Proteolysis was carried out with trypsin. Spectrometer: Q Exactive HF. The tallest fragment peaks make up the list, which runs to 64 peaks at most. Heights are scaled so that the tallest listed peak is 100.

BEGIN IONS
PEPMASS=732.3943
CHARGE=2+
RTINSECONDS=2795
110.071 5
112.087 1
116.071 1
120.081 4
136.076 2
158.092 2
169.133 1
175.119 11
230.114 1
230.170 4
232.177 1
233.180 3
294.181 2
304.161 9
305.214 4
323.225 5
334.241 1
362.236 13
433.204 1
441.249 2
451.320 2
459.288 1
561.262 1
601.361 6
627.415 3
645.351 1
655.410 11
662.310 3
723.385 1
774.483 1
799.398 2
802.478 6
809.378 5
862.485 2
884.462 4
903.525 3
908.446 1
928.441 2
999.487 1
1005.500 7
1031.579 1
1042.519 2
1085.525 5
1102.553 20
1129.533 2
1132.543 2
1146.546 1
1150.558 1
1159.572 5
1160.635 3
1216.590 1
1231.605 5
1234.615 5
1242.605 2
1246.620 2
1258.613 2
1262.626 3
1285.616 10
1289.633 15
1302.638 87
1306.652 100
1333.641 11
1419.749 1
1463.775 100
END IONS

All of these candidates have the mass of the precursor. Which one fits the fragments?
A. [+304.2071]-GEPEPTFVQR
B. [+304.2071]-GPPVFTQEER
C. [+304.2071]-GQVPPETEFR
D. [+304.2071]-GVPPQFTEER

B; [+304.2071]-GPPVFTQEER. Tally of matched b and y ions: 3 for A, 16 for B, 3 for C and 9 for D.

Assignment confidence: 99%
Peaks accounted for: {"y1": 175.119, "y2": 304.161, "y3": 433.204, "y4": 561.262, "y5": 662.310, "y6": 809.378, "y7": 908.446, "y8": 1005.500, "y9": 1102.553, "b1": 362.236, "b2": 459.288, "b4": 655.410, "b5": 802.478, "b6": 903.525, "b7": 1031.579, "b8": 1160.635, "y1-NH3": 158.092, "y9-NH3": 1085.525, "a1": 334.241, "a4": 627.415, "a5": 774.483, "precursor-H2O 2+": 723.385, "precursor": 1463.775, "internal PPV": 294.181, "internal PPVF": 441.249, "imm(R-NH3)": 112.087, "imm(F)": 120.081, "cleaved tag": 305.214}